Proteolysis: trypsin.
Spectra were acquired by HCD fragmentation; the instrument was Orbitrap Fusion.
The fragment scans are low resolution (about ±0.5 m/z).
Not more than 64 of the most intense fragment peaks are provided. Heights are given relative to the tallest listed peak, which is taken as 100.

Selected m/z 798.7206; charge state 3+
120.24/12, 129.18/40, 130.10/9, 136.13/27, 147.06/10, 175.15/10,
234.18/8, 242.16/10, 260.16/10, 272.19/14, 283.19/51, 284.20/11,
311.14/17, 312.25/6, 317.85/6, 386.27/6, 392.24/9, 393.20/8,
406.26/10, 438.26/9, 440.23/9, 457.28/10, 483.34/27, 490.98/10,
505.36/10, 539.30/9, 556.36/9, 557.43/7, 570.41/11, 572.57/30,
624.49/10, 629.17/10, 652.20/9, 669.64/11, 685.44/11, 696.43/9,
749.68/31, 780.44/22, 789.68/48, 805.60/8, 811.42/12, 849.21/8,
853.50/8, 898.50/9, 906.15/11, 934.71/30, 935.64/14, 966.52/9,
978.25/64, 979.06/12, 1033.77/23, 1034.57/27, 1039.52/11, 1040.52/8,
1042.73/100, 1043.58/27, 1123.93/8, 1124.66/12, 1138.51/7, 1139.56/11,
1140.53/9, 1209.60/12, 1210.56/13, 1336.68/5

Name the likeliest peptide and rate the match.
FYESGNSLRAENQSTNLPGPGR - near certain

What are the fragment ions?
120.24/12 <unassigned>, 129.18/40 <unassigned>, 130.10/9 <unassigned>, 136.13/27 <Imm-Y>, 147.06/10 <unassigned>, 175.15/10 <y1>,
234.18/8 <unassigned>, 242.16/10 <y5 2+>, 260.16/10 <unassigned>, 272.19/14 <unassigned>, 283.19/51 <a2>, 284.20/11 <unassigned>,
311.14/17 <b2>, 312.25/6 <unassigned>, 317.85/6 <unassigned>, 386.27/6 <y4>, 392.24/9 <unassigned>, 393.20/8 <unassigned>,
406.26/10 <y8 2+>, 438.26/9 <unassigned>, 440.23/9 <b3>, 457.28/10 <unassigned>, 483.34/27 <y5>, 490.98/10 <unassigned>,
505.36/10 <unassigned>, 539.30/9 <unassigned>, 556.36/9 <unassigned>, 557.43/7 <unassigned>, 570.41/11 <unassigned>, 572.57/30 <unassigned>,
624.49/10 <unassigned>, 629.17/10 <unassigned>, 652.20/9 <unassigned>, 669.64/11 <unassigned>, 685.44/11 <unassigned>, 696.43/9 <unassigned>,
749.68/31 <unassigned>, 780.44/22 <unassigned>, 789.68/48 <unassigned>, 805.60/8 <y15 2+>, 811.42/12 <y8>, 849.21/8 <y16 2+>,
853.50/8 <unassigned>, 898.50/9 <y9 or b8>, 906.15/11 <y17 2+>, 934.71/30 <y18 2+>, 935.64/14 <unassigned>, 966.52/9 <unassigned>,
978.25/64 <y19 2+>, 979.06/12 <unassigned>, 1033.77/23 <b19 2+ or y20-H2O 2+>, 1034.57/27 <unassigned>, 1039.52/11 <unassigned>, 1040.52/8 <unassigned>,
1042.73/100 <y20 2+>, 1043.58/27 <unassigned>, 1123.93/8 <y21 2+>, 1124.66/12 <unassigned>, 1138.51/7 <unassigned>, 1139.56/11 <unassigned>,
1140.53/9 <unassigned>, 1209.60/12 <unassigned>, 1210.56/13 <unassigned>, 1336.68/5 <unassigned>

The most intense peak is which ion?
For m/z 1042.73, the assignment is y20 2+: the last 20 residues (ESGNSLRAENQSTNLPGPGR), charge 2+.

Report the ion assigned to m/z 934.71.
m/z 934.71, ion y18 2+, the last 18 residues (GNSLRAENQSTNLPGPGR), charge 2+.